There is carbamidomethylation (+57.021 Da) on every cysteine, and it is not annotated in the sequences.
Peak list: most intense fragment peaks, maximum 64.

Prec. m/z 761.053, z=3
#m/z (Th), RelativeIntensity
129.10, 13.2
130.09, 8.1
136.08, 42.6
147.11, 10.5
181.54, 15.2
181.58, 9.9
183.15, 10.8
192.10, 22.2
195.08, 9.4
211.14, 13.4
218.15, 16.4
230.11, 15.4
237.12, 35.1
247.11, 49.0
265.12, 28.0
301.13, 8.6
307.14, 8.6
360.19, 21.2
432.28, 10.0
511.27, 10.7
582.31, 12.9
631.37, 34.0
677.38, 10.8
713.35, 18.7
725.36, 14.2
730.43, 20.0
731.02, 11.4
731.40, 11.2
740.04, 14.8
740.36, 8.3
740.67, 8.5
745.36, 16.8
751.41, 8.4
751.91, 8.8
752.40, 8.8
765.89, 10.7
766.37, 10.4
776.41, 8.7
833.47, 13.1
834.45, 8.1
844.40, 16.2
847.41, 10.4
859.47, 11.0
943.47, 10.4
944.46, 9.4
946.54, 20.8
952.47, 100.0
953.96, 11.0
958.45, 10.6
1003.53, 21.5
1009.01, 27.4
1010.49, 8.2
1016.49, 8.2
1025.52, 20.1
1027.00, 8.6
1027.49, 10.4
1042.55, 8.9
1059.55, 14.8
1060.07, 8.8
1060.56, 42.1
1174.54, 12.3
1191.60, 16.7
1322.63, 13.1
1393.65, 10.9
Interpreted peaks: 147.11 = y1 +K | 218.15 = y2 +A | 432.28 = y4 +TL | 631.37 = y6 +AQ | 859.47 = y8 +EV | 946.54 = y9 +S | 1003.53 = y10 +G | 1060.56 = y11 +G | 1191.60 = y12 +M | 1322.63 = y13 +M | 847.41 = y16++ +YHA | 952.47 = y18++ +PL | 1009.01 = y19++ +L | 1059.55 = y20++ +T | 265.12 = b2 +YT | 751.41 = b6 | 129.10 = y1-H2O | 130.09 = y1-NH3 | 1042.55 = y11-H2O | 943.47 = y18-H2O++ | 247.11 = b2-H2O | 360.19 = b3-H2O | 237.12 = a2 | 183.15 = int(LP-CO) | 211.14 = int(LP) | 230.11 = int(QT) | 136.08 = immonium Y
Match: YTLPLYHAMMGGSEVAQTLAK (confidence 0.99)
Calculated mass: 2280.1283 Da
Bonds covered: 15 of 20
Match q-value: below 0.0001
Species: Homo sapiens

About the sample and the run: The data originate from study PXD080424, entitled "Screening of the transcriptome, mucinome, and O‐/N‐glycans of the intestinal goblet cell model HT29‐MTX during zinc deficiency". Taxonomy: Homo sapiens. Enzymatic digestion was performed using trypsin. Note that the data were acquired on Orbitrap Eclipse with HCD fragmentation.